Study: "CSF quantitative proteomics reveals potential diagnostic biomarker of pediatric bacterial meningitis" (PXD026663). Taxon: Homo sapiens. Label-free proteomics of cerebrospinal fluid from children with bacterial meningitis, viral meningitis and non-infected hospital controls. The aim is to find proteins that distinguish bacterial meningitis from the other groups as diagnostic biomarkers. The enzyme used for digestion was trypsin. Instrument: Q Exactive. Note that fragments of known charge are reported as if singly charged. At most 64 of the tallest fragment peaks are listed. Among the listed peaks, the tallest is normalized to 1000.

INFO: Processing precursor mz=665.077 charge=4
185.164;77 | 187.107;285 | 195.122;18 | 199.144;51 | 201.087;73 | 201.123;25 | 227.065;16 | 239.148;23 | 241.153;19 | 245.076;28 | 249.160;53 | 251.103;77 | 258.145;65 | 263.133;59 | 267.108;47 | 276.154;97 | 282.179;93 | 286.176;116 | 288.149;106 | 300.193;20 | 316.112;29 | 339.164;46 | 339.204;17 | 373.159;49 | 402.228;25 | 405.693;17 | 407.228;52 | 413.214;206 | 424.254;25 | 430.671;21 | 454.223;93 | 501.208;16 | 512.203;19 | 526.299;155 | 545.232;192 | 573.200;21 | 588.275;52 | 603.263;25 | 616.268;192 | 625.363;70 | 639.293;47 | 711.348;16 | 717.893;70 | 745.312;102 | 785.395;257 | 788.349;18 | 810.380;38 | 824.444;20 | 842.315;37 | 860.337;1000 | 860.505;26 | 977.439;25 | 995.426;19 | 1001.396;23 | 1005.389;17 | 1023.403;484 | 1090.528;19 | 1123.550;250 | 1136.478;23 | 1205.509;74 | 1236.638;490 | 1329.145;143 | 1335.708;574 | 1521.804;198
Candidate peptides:
1. RMPC[Carbamidomethyl]AEDYLSVVLN[Ammonia-loss]QLC[Carbamidomethyl]VLHEK 55%
2. RMPC[Carbamidomethyl]AEDYLSVVLNQ[Ammonia-loss]LC[Carbamidomethyl]VLHEK 15%
The fragments leave the site open.
Precursor neutral mass: 2656.279 Da
Identified fragments (top candidate):
185.164;77 = unknown | 187.107;285 = internal SV | 195.122;18 = unknown | 199.144;51 = internal VV | 201.087;73 = internal AE | 201.123;25 = internal LS | 227.065;16 = internal ED-H2O | 239.148;23 = unknown | 241.153;19 = unknown | 245.076;28 = internal ED | 249.160;53 = unknown | 251.103;77 = unknown | 258.145;65 = y2-H2O | 263.133;59 = unknown | 267.108;47 = internal HE | 276.154;97 = y2 | 282.179;93 = internal LSV-H2O | 286.176;116 = internal SVV | 288.149;106 = b2 | 300.193;20 = internal LSV | 316.112;29 = internal AED | 339.164;46 = internal LN[Ammonia-loss]Q | 339.204;17 = unknown | 373.159;49 = b6(2+) | 402.228;25 = unknown | 405.693;17 = unknown | 407.228;52 = unknown | 413.214;206 = y3 | 424.254;25 = unknown | 430.671;21 = b7(2+) | 454.223;93 = unknown | 501.208;16 = unknown | 512.203;19 = b8(2+) | 526.299;155 = y4 | 545.232;192 = b4 | 573.200;21 = internal PC[Carbamidomethyl]AED | 588.275;52 = a5 | 603.263;25 = b10-H2O(2+) | 616.268;192 = b5 | 625.363;70 = y5 | 639.293;47 = unknown | 711.348;16 = unknown | 717.893;70 = y12(2+) | 745.312;102 = b6 | 785.395;257 = y6 | 788.349;18 = unknown | 810.380;38 = unknown | 824.444;20 = unknown | 842.315;37 = unknown | 860.337;1000 = b7 | 860.505;26 = unknown | 977.439;25 = unknown | 995.426;19 = unknown | 1001.396;23 = unknown | 1005.389;17 = b8-H2O | 1023.403;484 = b8 | 1090.528;19 = unknown | 1123.550;250 = y9 | 1136.478;23 = b9 | 1205.509;74 = b10-H2O | 1236.638;490 = y10 | 1329.145;143 = precursor(2+) | 1335.708;574 = y11 | 1521.804;198 = y13